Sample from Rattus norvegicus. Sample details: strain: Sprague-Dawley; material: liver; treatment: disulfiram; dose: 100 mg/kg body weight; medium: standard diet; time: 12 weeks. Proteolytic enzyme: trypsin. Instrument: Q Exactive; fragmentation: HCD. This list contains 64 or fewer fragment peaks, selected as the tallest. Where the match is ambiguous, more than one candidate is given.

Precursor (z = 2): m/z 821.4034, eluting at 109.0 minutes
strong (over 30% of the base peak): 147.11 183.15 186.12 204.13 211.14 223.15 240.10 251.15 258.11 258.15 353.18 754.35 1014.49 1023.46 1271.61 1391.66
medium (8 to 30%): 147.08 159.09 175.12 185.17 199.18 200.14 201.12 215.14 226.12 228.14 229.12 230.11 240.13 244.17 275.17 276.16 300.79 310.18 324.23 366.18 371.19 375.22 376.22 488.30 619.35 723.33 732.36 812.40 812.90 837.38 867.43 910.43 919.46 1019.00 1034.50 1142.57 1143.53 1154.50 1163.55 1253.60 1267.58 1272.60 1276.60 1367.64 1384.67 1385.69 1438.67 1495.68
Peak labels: 147.11 y1 | 276.16 y2 | 375.22 y3 | 488.30 y4 | 619.35 y5 | 919.46 y7 | 1034.50 y8 | 1163.55 y9 | 1276.60 y10 | 1391.66 y11 | 251.15 b2 | 366.18 b3 | 723.33 b6 | 837.38 b7 | 1023.46 b8 | 1154.50 b9 | 1267.58 b10 | 1495.68 b12 | 258.15 y2-18 | 223.15 a2 | 812.40 precursor-18(2+) | 812.90 precursor-17(2+) | 159.09 imm W
Proposed sequence: HLDLEN[+0.9840]NWMLVEK
Confidence: 0.98
Calculated mass: 1640.7868 Da | Precursor mass error: +3.3 ppm | Intensity explained: 40% | From protein: Adenosine kinase (Adk, Q64640) | Protein positions: 165-177 | Observed mass: 1640.792 Da | Order not fixed by the main ion series: H1-L2